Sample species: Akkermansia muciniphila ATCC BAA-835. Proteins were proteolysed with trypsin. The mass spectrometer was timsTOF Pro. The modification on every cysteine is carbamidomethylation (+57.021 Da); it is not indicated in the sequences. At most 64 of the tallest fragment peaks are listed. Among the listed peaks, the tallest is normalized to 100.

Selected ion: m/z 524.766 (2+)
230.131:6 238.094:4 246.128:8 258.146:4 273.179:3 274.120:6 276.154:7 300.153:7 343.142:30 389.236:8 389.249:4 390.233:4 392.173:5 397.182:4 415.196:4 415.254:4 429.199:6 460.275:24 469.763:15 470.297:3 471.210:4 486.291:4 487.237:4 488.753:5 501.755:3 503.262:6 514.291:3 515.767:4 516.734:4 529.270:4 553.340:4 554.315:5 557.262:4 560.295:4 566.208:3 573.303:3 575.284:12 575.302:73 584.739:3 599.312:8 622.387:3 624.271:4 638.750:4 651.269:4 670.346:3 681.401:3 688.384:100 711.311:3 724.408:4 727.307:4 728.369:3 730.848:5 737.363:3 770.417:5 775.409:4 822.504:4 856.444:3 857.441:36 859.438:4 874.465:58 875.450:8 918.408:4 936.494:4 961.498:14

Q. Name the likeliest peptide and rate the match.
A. SSWLDALEK
Match probability: 0.99

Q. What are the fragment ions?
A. y2 = 276.15; y3 = 389.24; y4 = 460.28; y5 = 575.30; y6 = 688.38; y7 = 874.47; y8 = 961.50; y2-H2O = 258.15; y7-NH3 = 857.44; b3-H2O = 343.14; precursor-H2O++ = 515.77; int. SW = 274.12; int. LDA = 300.15; int. WLD = 415.20; int. DALE = 429.20

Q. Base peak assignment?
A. Ion y6 is the peak at m/z 688.384: the last 6 residues (LDALEK), charge 1+.